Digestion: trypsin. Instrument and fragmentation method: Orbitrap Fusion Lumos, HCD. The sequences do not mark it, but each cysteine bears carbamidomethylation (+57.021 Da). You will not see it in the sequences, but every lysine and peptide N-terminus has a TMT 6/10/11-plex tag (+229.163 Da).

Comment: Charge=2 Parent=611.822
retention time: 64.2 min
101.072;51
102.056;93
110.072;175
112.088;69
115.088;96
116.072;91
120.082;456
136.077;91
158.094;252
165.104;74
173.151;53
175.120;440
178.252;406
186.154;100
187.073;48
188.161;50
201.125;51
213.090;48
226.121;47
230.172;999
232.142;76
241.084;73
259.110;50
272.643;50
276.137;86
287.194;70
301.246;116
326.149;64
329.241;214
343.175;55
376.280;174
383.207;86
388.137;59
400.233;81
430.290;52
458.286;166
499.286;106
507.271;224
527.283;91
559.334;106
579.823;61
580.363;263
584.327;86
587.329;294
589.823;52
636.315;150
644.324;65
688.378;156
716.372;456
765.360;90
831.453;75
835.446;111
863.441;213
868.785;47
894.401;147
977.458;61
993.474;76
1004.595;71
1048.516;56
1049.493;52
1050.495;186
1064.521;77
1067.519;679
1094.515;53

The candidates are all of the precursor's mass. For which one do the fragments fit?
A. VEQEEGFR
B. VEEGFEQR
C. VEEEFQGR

Choose C, VEEEFQGR.

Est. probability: 0.99
Marked peaks:
- y1, 175.12
- y2, 232.14
- y4, 507.27
- y5, 636.32
- y6, 765.36
- y7, 894.40
- b1, 329.24
- b2, 458.29
- b3, 587.33
- b4, 716.37
- b5, 863.44
- b7, 1048.52
- y1-NH3, 158.09
- y3-NH3, 343.18
- a1, 301.25
- a2, 430.29
- a3, 559.33
- a4, 688.38
- a5, 835.45
- internal EEE, 388.14
- Q immonium, 101.07
- E immonium, 102.06
- R-NH3 immonium, 112.09
- F immonium, 120.08
- cleaved tag, 230.17